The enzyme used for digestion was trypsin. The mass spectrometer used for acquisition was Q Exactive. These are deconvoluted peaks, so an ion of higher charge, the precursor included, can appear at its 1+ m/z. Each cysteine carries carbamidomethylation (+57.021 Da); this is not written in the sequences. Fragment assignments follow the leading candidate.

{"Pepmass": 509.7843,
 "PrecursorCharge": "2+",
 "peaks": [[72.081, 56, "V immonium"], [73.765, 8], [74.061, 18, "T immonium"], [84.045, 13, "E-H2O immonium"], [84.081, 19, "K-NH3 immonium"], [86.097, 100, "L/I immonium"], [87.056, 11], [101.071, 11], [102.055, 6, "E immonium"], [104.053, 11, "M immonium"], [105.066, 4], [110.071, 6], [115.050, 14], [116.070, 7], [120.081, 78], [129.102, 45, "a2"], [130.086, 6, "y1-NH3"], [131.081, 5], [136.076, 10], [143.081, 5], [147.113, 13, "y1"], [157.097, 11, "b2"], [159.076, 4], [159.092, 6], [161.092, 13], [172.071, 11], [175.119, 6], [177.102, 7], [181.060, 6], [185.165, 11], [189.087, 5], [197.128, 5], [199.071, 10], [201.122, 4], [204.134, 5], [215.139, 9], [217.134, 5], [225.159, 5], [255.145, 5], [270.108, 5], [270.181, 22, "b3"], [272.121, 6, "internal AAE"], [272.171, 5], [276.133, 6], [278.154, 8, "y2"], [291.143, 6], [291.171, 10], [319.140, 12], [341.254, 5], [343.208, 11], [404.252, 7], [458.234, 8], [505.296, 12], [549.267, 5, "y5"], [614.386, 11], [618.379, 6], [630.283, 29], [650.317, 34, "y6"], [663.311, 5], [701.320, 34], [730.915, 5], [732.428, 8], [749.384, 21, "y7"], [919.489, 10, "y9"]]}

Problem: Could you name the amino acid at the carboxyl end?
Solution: Lysine, written K.

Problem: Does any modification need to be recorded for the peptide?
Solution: The answer is no.

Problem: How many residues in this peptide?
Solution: The peptide has 10 residues.

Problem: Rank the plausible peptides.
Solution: VGLVTAAEMK
Chance of being right: 99%

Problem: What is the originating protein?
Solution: Argininosuccinate lyase (NEMVEDRAFT_v1g172052, A7SM51), residues 32 to 41.

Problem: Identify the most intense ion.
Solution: m/z 86.097 corresponds to L/I immonium, i.e. the immonium ion of leucine or isoleucine.

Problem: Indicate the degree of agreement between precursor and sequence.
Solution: Theory gives m/z 509.7837; the error is then +1.2 ppm.

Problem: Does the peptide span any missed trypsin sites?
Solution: It has none.